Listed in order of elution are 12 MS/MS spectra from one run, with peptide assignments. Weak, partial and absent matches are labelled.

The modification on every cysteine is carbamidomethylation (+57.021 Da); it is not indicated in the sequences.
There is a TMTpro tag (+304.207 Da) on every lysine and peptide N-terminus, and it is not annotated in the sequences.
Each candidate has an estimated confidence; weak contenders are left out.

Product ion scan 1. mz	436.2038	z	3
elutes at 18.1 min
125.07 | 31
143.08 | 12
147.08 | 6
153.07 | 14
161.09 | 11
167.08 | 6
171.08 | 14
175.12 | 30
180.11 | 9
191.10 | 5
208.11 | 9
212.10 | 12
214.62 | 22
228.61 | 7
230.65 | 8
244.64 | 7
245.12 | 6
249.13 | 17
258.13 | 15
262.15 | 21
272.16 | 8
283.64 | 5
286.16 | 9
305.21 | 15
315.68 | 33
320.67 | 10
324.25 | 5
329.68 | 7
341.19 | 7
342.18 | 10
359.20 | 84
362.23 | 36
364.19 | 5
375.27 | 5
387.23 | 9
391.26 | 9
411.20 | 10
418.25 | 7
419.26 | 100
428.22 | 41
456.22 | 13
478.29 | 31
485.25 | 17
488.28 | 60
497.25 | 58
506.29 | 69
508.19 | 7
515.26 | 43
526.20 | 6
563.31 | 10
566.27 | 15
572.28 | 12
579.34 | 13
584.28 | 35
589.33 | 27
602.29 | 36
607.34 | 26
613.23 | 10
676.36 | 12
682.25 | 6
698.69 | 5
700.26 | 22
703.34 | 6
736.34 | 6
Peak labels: {"175.12": "y1", "180.11": "y3^2+", "214.62": "y4-98^2+", "245.12": "y2-17", "258.13": "y5-98^2+", "262.15": "y2", "305.21": "tag ion", "341.19": "y3-18", "342.18": "y3-17", "359.20": "y3", "362.23": "b1", "391.26": "a2", "419.26": "b2", "428.22": "y4-98", "478.29": "a3", "488.28": "b3-18", "506.29": "b3", "508.19": "y4-18", "515.26": "y5-98", "526.20": "y4", "579.34": "a4", "589.33": "b4-18", "602.29": "y6-98", "607.34": "b4", "613.23": "y5", "676.36": "b5-18", "682.25": "y6-18", "700.26": "y6", "703.34": "y7-98"}
Call: GGSTSSS[Phospho]PSR (99%)
Modified residues: phosphorylation on S7; Mass error: +0.7 ppm; Share of listed intensity explained: 64%; Cleavages seen: 9 of 9; Source protein: Delta(14)-sterol reductase LBR (LBR, Q14739); Taxon: Homo sapiens

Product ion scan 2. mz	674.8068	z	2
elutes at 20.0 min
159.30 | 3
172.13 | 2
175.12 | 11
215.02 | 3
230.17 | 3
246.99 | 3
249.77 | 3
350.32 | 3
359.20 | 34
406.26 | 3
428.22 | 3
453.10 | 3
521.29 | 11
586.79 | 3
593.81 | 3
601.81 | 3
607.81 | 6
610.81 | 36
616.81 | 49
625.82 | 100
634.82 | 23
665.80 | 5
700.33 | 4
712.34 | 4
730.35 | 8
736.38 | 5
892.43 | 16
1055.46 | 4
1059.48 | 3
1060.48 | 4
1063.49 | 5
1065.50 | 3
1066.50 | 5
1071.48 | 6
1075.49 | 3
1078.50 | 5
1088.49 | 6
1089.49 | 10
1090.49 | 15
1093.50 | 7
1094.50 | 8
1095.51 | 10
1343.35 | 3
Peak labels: {"175.12": "y1", "359.20": "y3", "406.26": "b1", "428.22": "y4-98", "521.29": "b2", "625.82": "parent-98^2+", "665.80": "parent-18^2+", "730.35": "y7-98", "736.38": "b4", "892.43": "b6-98"}
Call: TDTNSS[Phospho]PSR (95%)
Modified residues: phosphorylation on S6; Mass error: -0.1 ppm; Share of listed intensity explained: 44%; Cleavages seen: 5 of 8; Source protein: Cytoplasmic dynein 2 intermediate chain 1 (DYNC2I1, Q8WVS4); Taxon: Homo sapiens

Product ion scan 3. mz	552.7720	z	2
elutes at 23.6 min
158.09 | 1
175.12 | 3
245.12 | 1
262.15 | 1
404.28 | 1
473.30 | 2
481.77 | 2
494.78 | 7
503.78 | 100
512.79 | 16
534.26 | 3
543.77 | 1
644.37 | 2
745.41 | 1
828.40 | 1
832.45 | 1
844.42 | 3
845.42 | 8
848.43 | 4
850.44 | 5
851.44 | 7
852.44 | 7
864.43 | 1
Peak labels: {"158.09": "y1-17", "175.12": "y1", "245.12": "y2-17", "262.15": "y2", "404.28": "b1", "473.30": "b2-98", "503.78": "parent-98^2+", "534.26": "y5", "543.77": "parent-18^2+", "644.37": "b4-98", "745.41": "b5-98", "832.45": "b6-98"}
Call: VS[Phospho]GNTSR (99%)
Modified residues: phosphorylation on S2; Mass error: -0.2 ppm; Share of listed intensity explained: 66%; Cleavages seen: 4 of 6; Source protein: Heterogeneous nuclear ribonucleoproteins C1/C2 (HNRNPC, P07910); Taxon: Homo sapiens

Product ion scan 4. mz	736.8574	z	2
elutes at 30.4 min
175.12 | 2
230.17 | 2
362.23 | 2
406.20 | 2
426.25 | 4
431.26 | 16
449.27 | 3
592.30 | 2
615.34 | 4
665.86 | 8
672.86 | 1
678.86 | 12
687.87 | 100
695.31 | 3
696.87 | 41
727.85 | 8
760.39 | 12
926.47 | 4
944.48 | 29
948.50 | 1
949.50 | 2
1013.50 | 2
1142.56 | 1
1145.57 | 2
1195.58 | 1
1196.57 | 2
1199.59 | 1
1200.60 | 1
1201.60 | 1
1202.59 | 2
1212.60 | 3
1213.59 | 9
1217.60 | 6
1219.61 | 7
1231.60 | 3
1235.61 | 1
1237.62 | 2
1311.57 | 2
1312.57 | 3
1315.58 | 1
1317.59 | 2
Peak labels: {"175.12": "y1", "362.23": "b1", "406.20": "y4", "431.26": "b2-98", "592.30": "y6", "615.34": "b4-98", "687.87": "parent-98^2+", "695.31": "b4-18", "727.85": "parent-18^2+", "760.39": "y8", "926.47": "y10-18", "944.48": "y10", "1013.50": "y11-98"}
Call: GS[Phospho]PSPASVSSGR (95%)
Modified residues: phosphorylation on S2; Mass error: +0.7 ppm; Share of listed intensity explained: 60%; Cleavages seen: 6 of 11; Source protein: Serine/threonine-protein kinase A-Raf (ARAF, P10398); Taxon: Homo sapiens

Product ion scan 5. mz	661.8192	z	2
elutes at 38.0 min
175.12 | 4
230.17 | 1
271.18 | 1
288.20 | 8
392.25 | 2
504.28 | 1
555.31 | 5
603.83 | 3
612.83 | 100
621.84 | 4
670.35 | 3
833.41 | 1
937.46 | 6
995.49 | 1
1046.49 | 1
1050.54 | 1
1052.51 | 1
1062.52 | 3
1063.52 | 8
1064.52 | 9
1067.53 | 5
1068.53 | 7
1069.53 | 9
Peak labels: {"175.12": "y1", "271.18": "y2-17", "288.20": "y2", "392.25": "b1", "504.28": "y4", "555.31": "b2", "612.83": "parent-98^2+", "670.35": "y6-98", "833.41": "y7-98", "937.46": "b6-98", "1050.54": "b7-98"}
Call: SYPS[Phospho]SELR (95%)
Modified residues: phosphorylation on S4; Mass error: -0.1 ppm; Share of listed intensity explained: 72%; Cleavages seen: 5 of 7; Source protein: H(+)/Cl(-) exchange transporter 6 (CLCN6, P51797); Taxon: Homo sapiens

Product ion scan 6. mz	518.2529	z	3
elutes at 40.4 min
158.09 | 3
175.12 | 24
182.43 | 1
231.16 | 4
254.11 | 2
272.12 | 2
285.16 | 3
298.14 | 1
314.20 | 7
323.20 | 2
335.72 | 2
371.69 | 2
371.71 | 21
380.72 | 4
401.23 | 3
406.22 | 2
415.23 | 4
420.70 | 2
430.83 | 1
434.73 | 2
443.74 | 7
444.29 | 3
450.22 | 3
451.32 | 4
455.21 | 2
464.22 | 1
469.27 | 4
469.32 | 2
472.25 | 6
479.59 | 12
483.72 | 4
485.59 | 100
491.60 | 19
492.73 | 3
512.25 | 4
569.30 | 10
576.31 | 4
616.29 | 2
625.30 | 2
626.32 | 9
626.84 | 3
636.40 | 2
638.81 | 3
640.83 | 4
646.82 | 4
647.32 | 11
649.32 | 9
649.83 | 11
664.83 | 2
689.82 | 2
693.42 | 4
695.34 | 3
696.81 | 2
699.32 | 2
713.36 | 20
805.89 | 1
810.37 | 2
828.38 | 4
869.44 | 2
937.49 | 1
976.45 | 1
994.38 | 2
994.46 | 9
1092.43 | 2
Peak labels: {"158.09": "y1-17", "175.12": "y1", "231.16": "b1^2+", "285.16": "y5^2+", "298.14": "int PAE", "314.20": "b3-98^2+", "371.71": "b4-98^2+", "415.23": "b5-98^2+", "420.70": "b4^2+", "443.74": "b6-98^2+", "455.21": "b5-18^2+", "464.22": "b5^2+", "472.25": "y4", "483.72": "b6-18^2+", "485.59": "parent-98^3+", "492.73": "b6^2+", "512.25": "parent-18^3+", "569.30": "y5", "576.31": "b9-98^2+", "616.29": "b9-18^2+", "625.30": "b9^2+", "626.32": "y6", "640.83": "b10-98^2+", "689.82": "b10^2+", "695.34": "y7-18", "713.36": "y7", "810.37": "y8-18", "828.38": "y8", "994.46": "y10-98", "1092.43": "y10"}
Call: RPS[Phospho]DSGPPAER (99%)
Modified residues: phosphorylation on S3; Mass error: +0.1 ppm; Share of listed intensity explained: 68%; Cleavages seen: 8 of 10; Source protein: Rhotekin (RTKN, Q9BST9); Taxon: Homo sapiens

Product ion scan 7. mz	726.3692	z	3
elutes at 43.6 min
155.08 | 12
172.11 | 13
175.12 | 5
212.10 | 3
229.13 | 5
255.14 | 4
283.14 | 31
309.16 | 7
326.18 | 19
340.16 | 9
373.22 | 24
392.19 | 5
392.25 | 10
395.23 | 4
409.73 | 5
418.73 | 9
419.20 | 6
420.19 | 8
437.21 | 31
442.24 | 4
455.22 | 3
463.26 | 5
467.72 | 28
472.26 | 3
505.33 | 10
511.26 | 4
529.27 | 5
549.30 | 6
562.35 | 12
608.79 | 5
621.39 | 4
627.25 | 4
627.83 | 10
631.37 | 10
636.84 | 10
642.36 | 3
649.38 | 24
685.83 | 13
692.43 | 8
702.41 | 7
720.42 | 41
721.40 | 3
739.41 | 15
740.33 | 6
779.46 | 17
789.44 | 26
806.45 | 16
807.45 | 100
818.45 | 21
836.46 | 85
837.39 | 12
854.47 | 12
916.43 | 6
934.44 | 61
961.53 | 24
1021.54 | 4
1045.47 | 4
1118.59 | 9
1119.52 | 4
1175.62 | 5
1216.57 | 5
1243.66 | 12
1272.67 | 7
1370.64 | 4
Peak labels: {"155.08": "int PG", "175.12": "y1", "212.10": "int GPG", "283.14": "int PGQ", "309.16": "int PGPG", "340.16": "int GPGQ", "373.22": "y3", "392.25": "b1", "395.23": "int PPLS", "418.73": "y8-98^2+", "419.20": "y7^2+", "437.21": "int PGPGQ", "442.24": "y4-98", "467.72": "y8^2+", "505.33": "b2", "529.27": "y5-98", "562.35": "b3", "608.79": "y11^2+", "621.39": "a4", "627.25": "y5", "631.37": "b4-18", "636.84": "y13-98^2+", "642.36": "y6-98", "649.38": "b4", "685.83": "y13^2+", "692.43": "a5", "702.41": "b5-18", "720.42": "b5", "739.41": "y7-98", "740.33": "y6", "779.46": "a6", "789.44": "b6-18", "807.45": "b6", "836.46": "y8-98", "837.39": "y7", "916.43": "y8-18", "934.44": "y8", "961.53": "b8", "1021.54": "y10-98", "1045.47": "y9-17", "1118.59": "y11-98", "1119.52": "y10", "1175.62": "y12-98", "1216.57": "y11", "1243.66": "b11", "1272.67": "y13-98", "1370.64": "y13"}
Call: SLGSASPGPGQPPLSS[Phospho]PTR (95%)
Modified residues: phosphorylation on S16; Mass error: +0.4 ppm; Share of listed intensity explained: 84%; Cleavages seen: 14 of 18; Source protein: Palmitoyltransferase ZDHHC5 (ZDHHC5, Q9C0B5); Taxon: Homo sapiens

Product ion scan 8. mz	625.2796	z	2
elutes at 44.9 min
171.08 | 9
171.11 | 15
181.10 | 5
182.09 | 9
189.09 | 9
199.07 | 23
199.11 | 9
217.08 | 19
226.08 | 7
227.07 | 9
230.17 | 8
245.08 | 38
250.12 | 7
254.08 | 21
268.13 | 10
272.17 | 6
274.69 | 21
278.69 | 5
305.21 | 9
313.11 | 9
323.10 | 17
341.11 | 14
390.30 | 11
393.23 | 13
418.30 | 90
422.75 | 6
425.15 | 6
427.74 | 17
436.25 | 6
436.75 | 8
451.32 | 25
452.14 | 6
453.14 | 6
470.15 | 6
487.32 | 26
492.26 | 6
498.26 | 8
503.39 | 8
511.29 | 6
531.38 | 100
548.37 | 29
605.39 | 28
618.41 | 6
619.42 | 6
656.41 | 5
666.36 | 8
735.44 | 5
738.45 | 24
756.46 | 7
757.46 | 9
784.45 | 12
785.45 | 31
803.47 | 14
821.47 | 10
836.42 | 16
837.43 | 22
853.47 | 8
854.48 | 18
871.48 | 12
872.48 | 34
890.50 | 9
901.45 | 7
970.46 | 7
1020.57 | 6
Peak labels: {"245.08": "y2-18", "305.21": "tag ion", "390.30": "a1", "418.30": "b1", "503.39": "a2", "531.38": "b2", "618.41": "b3"}
Call: LISSDS[Phospho]ED (45%); else LISS[Phospho]DSED (40%)
Source protein: Telomeric repeat-binding factor 1 (TERF1, P54274); Taxon: Homo sapiens

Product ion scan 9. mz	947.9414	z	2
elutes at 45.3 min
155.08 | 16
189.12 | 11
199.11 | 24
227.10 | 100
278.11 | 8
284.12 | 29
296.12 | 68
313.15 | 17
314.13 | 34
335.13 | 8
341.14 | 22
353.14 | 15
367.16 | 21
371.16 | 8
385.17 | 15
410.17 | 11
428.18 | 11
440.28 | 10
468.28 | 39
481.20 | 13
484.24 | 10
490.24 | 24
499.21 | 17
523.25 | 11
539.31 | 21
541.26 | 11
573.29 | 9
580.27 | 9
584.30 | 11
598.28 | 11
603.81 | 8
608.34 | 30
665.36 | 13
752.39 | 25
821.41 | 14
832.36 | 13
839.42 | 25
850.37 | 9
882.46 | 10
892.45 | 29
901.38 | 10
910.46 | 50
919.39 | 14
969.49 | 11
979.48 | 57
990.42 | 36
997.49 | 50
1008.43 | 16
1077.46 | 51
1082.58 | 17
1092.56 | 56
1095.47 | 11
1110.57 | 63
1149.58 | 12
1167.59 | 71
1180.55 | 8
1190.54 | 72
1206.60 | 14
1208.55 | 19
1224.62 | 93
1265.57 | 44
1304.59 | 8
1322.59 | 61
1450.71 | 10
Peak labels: {"155.08": "int GP", "189.12": "y2", "199.11": "int PE-28", "227.10": "int PE", "284.12": "int GPE", "296.12": "int PES-18", "314.13": "int PES", "341.14": "int GGPE", "371.16": "int GPES", "385.17": "int PESA", "440.28": "a1", "468.28": "b1", "484.24": "int PESAV", "539.31": "b2", "573.29": "y6", "608.34": "b3-98", "665.36": "b4-98", "752.39": "b5-98", "832.36": "b5-18", "839.42": "b6-98", "850.37": "b5", "910.46": "b7-98", "919.39": "b6-18", "990.42": "b7-18", "997.49": "b8-98", "1008.43": "b7", "1077.46": "b8-18", "1095.47": "b8", "1110.57": "b9-98", "1167.59": "b10-98", "1180.55": "a9", "1190.54": "b9-18", "1208.55": "b9", "1224.62": "b11-98", "1265.57": "b10", "1304.59": "b11-18", "1322.59": "b11", "1450.71": "b13-98"}
Call: YAS[Phospho]GSSASLGGPESAVA (98%)
Modified residues: phosphorylation on S3; Mass error: +0.0 ppm; Share of listed intensity explained: 74%; Cleavages seen: 9 of 16; Source protein: Plectin (PLEC, Q15149); Taxon: Homo sapiens

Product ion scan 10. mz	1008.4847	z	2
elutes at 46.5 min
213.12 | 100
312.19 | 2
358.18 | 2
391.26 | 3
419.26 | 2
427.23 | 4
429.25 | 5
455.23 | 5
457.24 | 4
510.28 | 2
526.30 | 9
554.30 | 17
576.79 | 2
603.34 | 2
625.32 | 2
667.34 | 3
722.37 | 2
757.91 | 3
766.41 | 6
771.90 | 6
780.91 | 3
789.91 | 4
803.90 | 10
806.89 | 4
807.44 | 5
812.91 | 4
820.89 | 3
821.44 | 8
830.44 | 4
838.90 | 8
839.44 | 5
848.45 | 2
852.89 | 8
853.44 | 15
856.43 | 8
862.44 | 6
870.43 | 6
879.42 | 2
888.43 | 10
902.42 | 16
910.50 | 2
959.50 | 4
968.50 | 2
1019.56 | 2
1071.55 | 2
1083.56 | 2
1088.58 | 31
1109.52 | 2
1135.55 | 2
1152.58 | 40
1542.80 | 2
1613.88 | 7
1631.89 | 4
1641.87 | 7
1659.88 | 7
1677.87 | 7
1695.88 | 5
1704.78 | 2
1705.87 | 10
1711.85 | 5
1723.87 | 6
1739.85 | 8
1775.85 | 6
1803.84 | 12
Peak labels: {"213.12": "y2", "312.19": "y3", "358.18": "int PPY", "391.26": "a1", "419.26": "b1", "455.23": "int PPPY", "457.24": "y4-18", "554.30": "int PPPYV", "576.79": "b7-98^2+", "603.34": "b3-64", "625.32": "b8-98^2+", "667.34": "b3", "722.37": "b10-98^2+", "766.41": "y7", "803.90": "b11-98^2+", "852.89": "b11^2+", "853.44": "b12-98^2+", "902.42": "b12^2+", "959.50": "parent-98^2+", "1019.56": "b6-64", "1083.56": "b6", "1152.58": "b7-98", "1704.78": "b11", "1705.87": "b12-98", "1739.85": "b12-64", "1775.85": "a12", "1803.84": "b12"}
Call: NM[Oxidation]TPYRS[Phospho]PPPYVPP (99%)
Modified residues: oxidation on M2 and phosphorylation on S7; Mass error: +0.0 ppm; Share of listed intensity explained: 59%; Cleavages seen: 6 of 13; Source protein: Dystroglycan 1 (DAG1, Q14118); Taxon: Homo sapiens

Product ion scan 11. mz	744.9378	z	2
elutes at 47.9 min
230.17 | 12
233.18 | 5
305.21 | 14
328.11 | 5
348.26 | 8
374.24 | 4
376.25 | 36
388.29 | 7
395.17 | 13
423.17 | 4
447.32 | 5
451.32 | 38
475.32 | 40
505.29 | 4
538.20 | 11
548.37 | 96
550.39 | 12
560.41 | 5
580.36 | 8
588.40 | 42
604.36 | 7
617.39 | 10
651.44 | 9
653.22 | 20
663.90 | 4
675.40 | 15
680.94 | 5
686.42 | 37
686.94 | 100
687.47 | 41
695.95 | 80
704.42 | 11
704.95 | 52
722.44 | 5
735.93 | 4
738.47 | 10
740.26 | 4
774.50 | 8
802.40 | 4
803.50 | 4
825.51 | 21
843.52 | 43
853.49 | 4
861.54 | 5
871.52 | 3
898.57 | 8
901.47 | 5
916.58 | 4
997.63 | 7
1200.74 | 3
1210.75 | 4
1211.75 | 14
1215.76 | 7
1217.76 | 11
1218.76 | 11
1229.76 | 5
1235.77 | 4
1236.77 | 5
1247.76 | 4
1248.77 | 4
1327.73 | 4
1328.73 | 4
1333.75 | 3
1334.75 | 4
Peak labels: {"305.21": "tag ion", "348.26": "a1", "376.25": "b1", "447.32": "a2", "451.32": "y1", "475.32": "b2", "548.37": "y2", "560.41": "a3", "588.40": "b3", "617.39": "y3-98", "687.47": "b4", "695.95": "parent-98^2+", "704.42": "y4-98", "735.93": "parent-18^2+", "774.50": "b5", "802.40": "y4", "803.50": "y5-98", "843.52": "b6-98", "901.47": "y5", "916.58": "y6-98"}
Call: AVIVSS[Phospho]PK (99%)
Modified residues: phosphorylation on S6; Mass error: +0.0 ppm; Share of listed intensity explained: 50%; Cleavages seen: 7 of 7; Source protein: Zinc finger protein 638 (ZNF638, Q14966); Taxon: Homo sapiens

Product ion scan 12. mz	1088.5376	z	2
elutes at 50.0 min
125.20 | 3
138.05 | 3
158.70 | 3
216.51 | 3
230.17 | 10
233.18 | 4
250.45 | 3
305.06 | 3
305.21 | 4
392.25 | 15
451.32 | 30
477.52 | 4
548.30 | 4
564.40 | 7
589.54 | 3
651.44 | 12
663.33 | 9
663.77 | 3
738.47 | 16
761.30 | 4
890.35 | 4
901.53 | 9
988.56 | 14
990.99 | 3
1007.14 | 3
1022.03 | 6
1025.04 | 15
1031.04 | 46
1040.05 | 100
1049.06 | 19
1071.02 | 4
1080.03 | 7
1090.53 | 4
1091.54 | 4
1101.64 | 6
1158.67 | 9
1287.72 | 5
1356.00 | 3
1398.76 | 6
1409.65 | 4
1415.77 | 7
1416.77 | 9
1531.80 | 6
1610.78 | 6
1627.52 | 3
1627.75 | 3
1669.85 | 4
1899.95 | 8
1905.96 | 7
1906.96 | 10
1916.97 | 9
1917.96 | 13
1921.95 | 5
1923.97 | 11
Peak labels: {"305.21": "tag ion", "392.25": "b1", "451.32": "y1", "548.30": "b3-98", "564.40": "y2", "651.44": "y3", "663.33": "b4-98", "738.47": "y4", "761.30": "b4", "890.35": "b5", "901.53": "y5", "988.56": "y6", "1080.03": "parent-17^2+", "1090.53": "b8-98", "1091.54": "b8-98 M+1", "1101.64": "y7", "1158.67": "y8", "1415.77": "y10", "1416.77": "y10 M+1"}
Call: SSS[Phospho]DEQGLSYSSLK (50%); else SS[Phospho]SDEQGLSYSSLK (45%)
Source protein: Interleukin-1 receptor accessory protein (IL1RAP, Q9NPH3); Taxon: Homo sapiens

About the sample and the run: The sample analysed here came from Homo sapiens. Experimental condition: run type: fraction series; extract: Fe-NTA phosphopeptide enrichment; fraction: 8. Proteolysis: trypsin. The spectra come from Orbitrap Ascend, and fragmentation was by HCD.